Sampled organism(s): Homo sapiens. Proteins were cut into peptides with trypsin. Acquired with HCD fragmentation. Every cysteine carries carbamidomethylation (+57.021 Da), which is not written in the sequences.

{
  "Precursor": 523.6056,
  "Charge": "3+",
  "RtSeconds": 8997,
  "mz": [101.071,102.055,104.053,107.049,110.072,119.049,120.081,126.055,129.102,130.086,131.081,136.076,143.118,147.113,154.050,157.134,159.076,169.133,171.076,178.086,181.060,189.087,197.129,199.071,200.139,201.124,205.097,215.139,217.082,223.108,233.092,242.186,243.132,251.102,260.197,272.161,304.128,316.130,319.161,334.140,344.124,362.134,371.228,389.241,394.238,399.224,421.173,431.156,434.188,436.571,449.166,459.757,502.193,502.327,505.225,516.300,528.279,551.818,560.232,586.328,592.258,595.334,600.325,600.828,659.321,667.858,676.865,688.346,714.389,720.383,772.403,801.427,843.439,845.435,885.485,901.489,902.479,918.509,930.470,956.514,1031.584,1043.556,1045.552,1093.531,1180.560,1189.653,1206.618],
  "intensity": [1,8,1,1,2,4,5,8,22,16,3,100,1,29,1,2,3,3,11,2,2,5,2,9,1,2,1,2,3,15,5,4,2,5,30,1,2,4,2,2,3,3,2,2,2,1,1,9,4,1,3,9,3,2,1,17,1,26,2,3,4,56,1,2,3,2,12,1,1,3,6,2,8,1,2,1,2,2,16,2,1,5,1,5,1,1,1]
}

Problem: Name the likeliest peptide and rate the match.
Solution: {"ESYSALMRELELK": "99%"}

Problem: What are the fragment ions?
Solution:
102.055 a1+
104.053 imm(M)
129.102 y1-H2O+
130.086 y1-NH3+
131.081 internal-SA-CO
136.076 imm(Y)
147.113 y1+
159.076 internal-SA
189.087 a2+
199.071 b2-H2O+
215.139 internal-EL-CO
217.082 b2+
223.108 internal-SY-CO
233.092 internal-SY-H2O
242.186 y2-H2O+
243.132 internal-EL
251.102 internal-SY
260.197 y2+
272.161 internal-SAL
362.134 b3-H2O+
371.228 y3-H2O+
389.241 y3+
394.238 y6++
449.166 b4-H2O+
459.757 y7++
502.327 y4+
516.300 y8++
528.279 internal-RELE
551.818 y9++
586.328 y10-H2O++
595.334 y10++
667.858 y11-H2O++
676.865 y11++
720.383 y12++
901.489 y7-NH3+
918.509 y7+
1031.584 y8+
1180.560 b10+
1189.653 y10+

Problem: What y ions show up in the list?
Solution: y1, y2, y3, y4, y6, y7, y8, y9, y10, y11 and y12.